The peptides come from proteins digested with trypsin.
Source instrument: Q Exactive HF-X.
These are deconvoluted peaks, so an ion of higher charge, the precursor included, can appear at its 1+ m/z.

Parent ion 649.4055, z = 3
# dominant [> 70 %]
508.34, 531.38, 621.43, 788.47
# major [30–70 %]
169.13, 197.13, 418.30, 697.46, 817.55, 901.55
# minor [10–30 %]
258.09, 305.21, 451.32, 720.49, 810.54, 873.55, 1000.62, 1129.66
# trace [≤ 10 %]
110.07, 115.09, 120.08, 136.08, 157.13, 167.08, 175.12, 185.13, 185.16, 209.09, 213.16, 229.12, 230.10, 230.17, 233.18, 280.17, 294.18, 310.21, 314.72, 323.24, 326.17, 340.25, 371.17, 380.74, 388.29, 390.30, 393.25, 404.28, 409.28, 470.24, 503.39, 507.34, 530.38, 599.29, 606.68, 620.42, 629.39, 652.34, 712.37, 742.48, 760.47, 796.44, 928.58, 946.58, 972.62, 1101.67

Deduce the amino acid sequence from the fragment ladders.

A precursor at m/z 649.4055 with charge 3+ means a neutral mass of 1945.195 Da.

Reading from the C-terminal end, the y series starts at water plus a proton (19.018):
y1 451.32: +432.30 = K(+304.21)
y2 508.34: +57.02 = G
y3 621.43: +113.09 = L/I
y4 720.49: +99.06 = V
y5 817.55: +97.06 = P
y6 946.58: +129.03 = E
From the last y ion to the whole peptide (MH+): 999.62 = a gap, not read here

b series, read from the N-terminus, starting from a proton (1.007):
b1 418.30: +417.29 = L/I with the terminal +304.21
b2 531.38: +113.08 = L/I
b4 788.47: +257.09 = tentatively C(+57.02) + P, or E + Q, order unknown
b5 901.55: +113.08 = L/I
b6 1000.62: +99.07 = V
b7 1129.66: +129.04 = E

From these steps alone: [TMTpro]-LL(257.09 Da)LVEPVLGK[TMTpro]. L stands for leucine or isoleucine, which have the same mass.

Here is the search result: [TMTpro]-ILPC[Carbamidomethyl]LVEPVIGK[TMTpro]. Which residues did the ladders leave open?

PC[Carbamidomethyl] accounts for the 257.09 gap (calc. 257.083).
The peptide's calculated mass is 1945.193 Da.

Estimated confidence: 99%
Annotated peaks:
* 169.13 = int PV-CO
* 185.16 = int LV-CO
* 197.13 = int PV
* 213.16 = int LV
* 229.12 = int VE
* 230.10 = int PC[Carbamidomethyl]-CO
* 258.09 = int PC[Carbamidomethyl]
* 305.21 = whole tag
* 310.21 = int PVI
* 326.17 = int VEP
* 371.17 = int LPC[Carbamidomethyl]
* 390.30 = a1+
* 409.28 = y5++
* 418.30 = b1+
* 451.32 = y1+
* 470.24 = int PC[Carbamidomethyl]LV
* 503.39 = a2+
* 508.34 = y2+
* 531.38 = b2+
* 599.29 = int PC[Carbamidomethyl]LVE
* 621.43 = y3+
* 720.49 = y4+
* 760.47 = a4+
* 788.47 = b4+
* 817.55 = y5+
* 873.55 = a5+
* 901.55 = b5+
* 928.58 = y6-H2O+
* 946.58 = y6+
* 972.62 = a6+
* 1000.62 = b6+
* 1101.67 = a7+
* 1129.66 = b7+